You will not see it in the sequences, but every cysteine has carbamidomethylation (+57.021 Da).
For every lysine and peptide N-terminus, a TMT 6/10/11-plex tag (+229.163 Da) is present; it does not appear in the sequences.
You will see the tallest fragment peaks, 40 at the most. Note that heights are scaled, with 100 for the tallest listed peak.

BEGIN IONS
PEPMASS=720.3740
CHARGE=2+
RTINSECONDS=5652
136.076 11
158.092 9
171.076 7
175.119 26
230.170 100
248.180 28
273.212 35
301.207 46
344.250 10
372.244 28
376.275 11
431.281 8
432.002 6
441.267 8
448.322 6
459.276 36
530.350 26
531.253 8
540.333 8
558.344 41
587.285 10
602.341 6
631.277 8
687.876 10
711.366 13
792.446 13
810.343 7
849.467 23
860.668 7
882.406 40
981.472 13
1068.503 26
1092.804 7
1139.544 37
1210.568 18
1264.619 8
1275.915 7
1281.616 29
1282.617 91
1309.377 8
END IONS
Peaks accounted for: whole tag = 230.17, b1 = 301.21, b4 = 558.34, y10 = 882.41, y13 = 1139.54, b3 = 459.28, a1 = 273.21, b2 = 372.24, a4 = 530.35, y1 = 175.12, y12 = 1068.50, b7 = 849.47, y11 = 981.47, b6 = 792.45, p-H2O(2+) = 711.37, immonium Y = 136.08, a2 = 344.25, y1-NH3 = 158.09, b4-H2O = 540.33, a3 = 431.28, y8-NH3 = 631.28, b3-H2O = 441.27
Rank 1: AASVYAGAGGSGSR
Posterior probability: 0.99
Modifications: only the fixed ones; Calculated monoisotopic mass: 1438.7367 Da; Precursor error: -2.3 ppm; Protein's organism: Homo sapiens

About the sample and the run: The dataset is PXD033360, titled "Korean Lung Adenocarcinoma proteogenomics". Taxon: Homo sapiens. Recorded for this sample: material: lung tissue; clinical group: never-smoker lung adenocarcinoma without EGFR or ALK alteration; extract: tryptic peptides, high-pH reversed-phase fraction, global proteome; fraction: 14. Proteins were proteolysed with trypsin. Fragmentation was carried out by HCD, with Q Exactive as the instrument.